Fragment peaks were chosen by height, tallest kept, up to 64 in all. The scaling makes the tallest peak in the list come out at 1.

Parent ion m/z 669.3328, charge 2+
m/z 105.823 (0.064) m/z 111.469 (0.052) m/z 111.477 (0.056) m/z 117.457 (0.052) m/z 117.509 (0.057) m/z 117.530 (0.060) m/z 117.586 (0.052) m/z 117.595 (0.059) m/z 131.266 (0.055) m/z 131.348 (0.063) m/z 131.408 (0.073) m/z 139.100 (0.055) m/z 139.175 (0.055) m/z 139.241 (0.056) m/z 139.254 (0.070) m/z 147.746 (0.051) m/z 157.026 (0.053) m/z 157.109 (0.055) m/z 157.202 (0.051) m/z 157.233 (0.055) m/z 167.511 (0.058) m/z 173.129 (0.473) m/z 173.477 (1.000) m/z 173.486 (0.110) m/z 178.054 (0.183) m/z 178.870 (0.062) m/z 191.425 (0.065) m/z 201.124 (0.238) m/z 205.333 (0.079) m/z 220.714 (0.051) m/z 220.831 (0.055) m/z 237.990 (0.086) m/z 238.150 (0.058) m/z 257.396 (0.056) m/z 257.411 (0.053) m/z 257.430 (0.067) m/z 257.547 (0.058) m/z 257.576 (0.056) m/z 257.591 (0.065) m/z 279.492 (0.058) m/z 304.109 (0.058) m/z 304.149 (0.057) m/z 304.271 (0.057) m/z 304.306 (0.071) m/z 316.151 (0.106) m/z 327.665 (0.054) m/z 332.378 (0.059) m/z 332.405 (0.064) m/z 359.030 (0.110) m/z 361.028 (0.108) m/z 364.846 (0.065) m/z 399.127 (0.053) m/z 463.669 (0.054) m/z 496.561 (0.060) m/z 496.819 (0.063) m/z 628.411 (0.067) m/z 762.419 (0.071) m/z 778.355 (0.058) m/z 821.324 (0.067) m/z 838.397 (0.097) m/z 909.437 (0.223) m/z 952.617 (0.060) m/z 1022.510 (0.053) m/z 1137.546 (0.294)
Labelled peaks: 838.397 -> y7, 909.437 -> y8 +A, 1022.510 -> y9 +L, 1137.546 -> y10 +D, 201.124 -> b2 +TV, 316.151 -> b3 +D, 173.129 -> a2
Call: TVDLAANDYDLK (confidence 90%)
Calculated monoisotopic mass: 1336.6511 Da
Precursor error: -0.0 ppm
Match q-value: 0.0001
Organism: Nitratidesulfovibrio vulgaris

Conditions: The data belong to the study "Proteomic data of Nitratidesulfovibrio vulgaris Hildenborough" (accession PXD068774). Organism(s): Nitratidesulfovibrio vulgaris str. Hildenborough. Experimental condition: strain: Hildenborough DSM 644; material: whole cell pellet; treatment: no sulfamethoxazole; dose: 0 µM; medium: hydrogen, acetate, sulfate; time: day 31, late stationary phase; extract: tryptic digest of crude extract. The sample was digested using trypsin. MS2 spectra: HCD, acquired on Orbitrap Fusion.